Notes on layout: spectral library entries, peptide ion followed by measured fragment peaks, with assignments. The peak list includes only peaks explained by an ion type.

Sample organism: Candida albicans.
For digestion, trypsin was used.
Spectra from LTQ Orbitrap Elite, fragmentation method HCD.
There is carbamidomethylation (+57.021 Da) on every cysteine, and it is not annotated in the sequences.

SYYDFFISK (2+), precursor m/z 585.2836
120.082 65 F immonium
129.103 22 y1-H2O
130.087 11 y1-NH3
136.077 88 Y immonium
147.114 21 y1
173.130 11 IS-CO internal
201.124 10 IS internal
223.109 100 a2
234.146 17 y2
251.104 11 b2
263.104 7 DF internal
279.099 9 YD internal
295.146 5 FF internal
347.231 8 y3
410.172 7 DFF internal
426.168 15 YDF internal
494.298 5 y4
573.237 5 YDFF internal
641.374 6 y5
756.397 7 y6
919.462 11 y7
P(correct): 0.99

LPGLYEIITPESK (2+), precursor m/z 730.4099
102.056 9 E immonium
127.088 7 PG-CO internal
129.103 31 y1-H2O
130.087 20 y1-NH3
136.077 47 Y immonium
143.119 9 GL-CO internal
147.114 26 y1
155.082 63 PG internal
171.114 8 GL internal
183.150 27 a2
187.145 43 IT-CO internal
199.109 11 TP internal
211.146 21 b2
215.141 22 IT internal
216.135 9 y2-H2O
227.104 15 PE internal
234.146 58 y2
240.172 13 a3
268.167 87 b3
293.115 17 YE internal
314.136 10 PES internal
353.257 28 a4
381.251 11 b4
406.201 14 LYE internal
431.232 17 PGLY internal
442.233 9 y4-H2O
460.243 100 y4
463.220 7 GLYE internal
543.275 8 y5-H2O
560.275 26 PGLYE internal
561.290 50 y5
645.367 9 a6
673.362 23 b6
673.868 34 y12++
674.372 53 y6
786.449 17 b7
787.459 30 y7
916.504 28 y8
1079.567 32 y9
1192.651 7 y10
1249.677 18 y11
P(correct): 0.99

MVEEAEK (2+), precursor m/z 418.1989
102.056 8 E immonium
104.054 61 M immonium
129.103 51 y1-H2O
130.087 17 y1-NH3
147.114 37 y1
203.123 100 a2
231.118 9 b2
258.146 17 y2-H2O
276.156 14 y2
347.194 22 y3
476.241 13 y4
587.272 15 y5-H2O
605.281 42 y5
704.353 27 y6
P(correct): 0.99